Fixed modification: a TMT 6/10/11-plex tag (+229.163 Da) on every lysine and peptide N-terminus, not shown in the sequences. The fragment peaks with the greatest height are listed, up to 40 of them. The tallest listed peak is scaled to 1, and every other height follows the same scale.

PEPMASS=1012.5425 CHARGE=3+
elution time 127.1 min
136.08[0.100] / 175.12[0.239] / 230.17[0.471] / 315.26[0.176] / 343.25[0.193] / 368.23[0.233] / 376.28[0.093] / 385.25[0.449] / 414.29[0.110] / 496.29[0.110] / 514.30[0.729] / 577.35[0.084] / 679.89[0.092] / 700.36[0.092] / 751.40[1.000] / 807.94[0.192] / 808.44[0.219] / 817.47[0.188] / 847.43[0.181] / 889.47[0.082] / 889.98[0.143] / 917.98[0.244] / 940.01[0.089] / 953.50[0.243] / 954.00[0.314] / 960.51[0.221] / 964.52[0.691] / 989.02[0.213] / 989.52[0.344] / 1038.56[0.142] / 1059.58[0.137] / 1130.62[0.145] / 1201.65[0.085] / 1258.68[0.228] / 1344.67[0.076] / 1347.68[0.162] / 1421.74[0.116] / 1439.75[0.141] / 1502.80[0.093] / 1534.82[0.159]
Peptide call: IAYTRPNGGNLDLYGAAVLFADEPLR - confident
Modified residues: only the fixed ones
Chemical formula: C135[13C]4H216N35[15N]O40
Error: -0.7 ppm
Backbone bonds with an ion: 15 of 25
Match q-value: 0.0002
Matched peaks:
ion	m/z
b12++	751.40
y4+	514.30
whole tag	230.17
y3+	385.25
b17++ iso1	989.52
b16++ iso1	954.00
b15++	917.98
b16++	953.50
y1+	175.12
y3-NH3+	368.23
y12+	1258.68
y8+	960.51
b13++ iso1	808.44
b17++	989.02
b1+	343.25
b13++	807.94
b5-NH3+	817.47
y7+	847.43
a1+	315.26
y14+	1534.82
y10+	1130.62
b14++ iso1	889.98
b18++	1038.56
y9+	1059.58
y13+	1421.74
y4-H2O+	496.29
b2+	414.29
immonium Y	136.08
y6+	700.36
y11+	1201.65
b3+	577.35
b14++	889.47

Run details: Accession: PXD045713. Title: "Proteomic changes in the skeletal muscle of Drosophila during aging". The biological material was derived from Drosophila melanogaster. Recorded for this sample: run type: fraction series; strain: w1118; material: thorax (skeletal muscle), male; mixed conditions: age 1 week and 8 weeks; fraction: 1. Protein digestion was performed with trypsin. Fragmentation was carried out by HCD, with Orbitrap Fusion as the instrument.